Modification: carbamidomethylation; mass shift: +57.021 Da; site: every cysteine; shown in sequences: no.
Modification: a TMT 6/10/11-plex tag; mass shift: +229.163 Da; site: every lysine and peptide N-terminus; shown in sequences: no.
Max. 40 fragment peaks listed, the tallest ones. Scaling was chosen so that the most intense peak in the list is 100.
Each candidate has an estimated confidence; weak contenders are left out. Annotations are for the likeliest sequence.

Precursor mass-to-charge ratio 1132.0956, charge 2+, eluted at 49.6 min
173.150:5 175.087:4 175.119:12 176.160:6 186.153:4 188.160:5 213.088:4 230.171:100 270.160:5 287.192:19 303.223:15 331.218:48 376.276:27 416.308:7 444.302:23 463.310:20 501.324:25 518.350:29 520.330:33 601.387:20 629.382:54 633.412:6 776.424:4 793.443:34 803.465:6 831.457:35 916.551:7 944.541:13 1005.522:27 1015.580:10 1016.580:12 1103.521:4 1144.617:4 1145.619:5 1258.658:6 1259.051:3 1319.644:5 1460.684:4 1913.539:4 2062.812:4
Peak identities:
* 213.088 = internal-PD
* 230.171 = cleaved tag
* 303.223 = a1
* 331.218 = b1
* 376.276 = y1
* 416.308 = a2
* 444.302 = b2
* 463.310 = y2
* 501.324 = b3
* 520.330 = y3
* 601.387 = a4
* 629.382 = b4
* 633.412 = y4
* 776.424 = y5-NH3
* 793.443 = y5
* 803.465 = a5
* 831.457 = b5
* 916.551 = a6
* 944.541 = b6
* 1005.522 = y7
* 1015.580 = b7
* 1016.580 = b7 M+1
* 1144.617 = b8
* 1145.619 = b8 M+1
* 1258.658 = b9
* 1319.644 = y10
Best match: TLGQW[+15.9949]IAENPDCLGSK [0.90]
Formula: C93[13C]8H161N23[15N]2O31S | Monoisotopic mass: 2262.1720 Da | Mass error: +2.0 ppm | Share of listed intensity explained: 84% | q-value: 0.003 | Source protein: Mannose-6-phosphate isomerase (Mpi, Q924M7) | Residues the ladder does not order: P10-D11

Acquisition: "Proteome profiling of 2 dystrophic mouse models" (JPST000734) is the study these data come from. Sample: Mus musculus. Sample details: strain: C57BL/6 background; material: tibialis anterior muscle; health: mixed: healthy and Duchenne muscular dystrophy models; multiplexed genotypes: wild type, mdx, mdx52 (3 mice each); fraction: IEF fraction 41. The peptides result from digestion with trypsin. MS2 spectra: HCD, acquired on Q Exactive.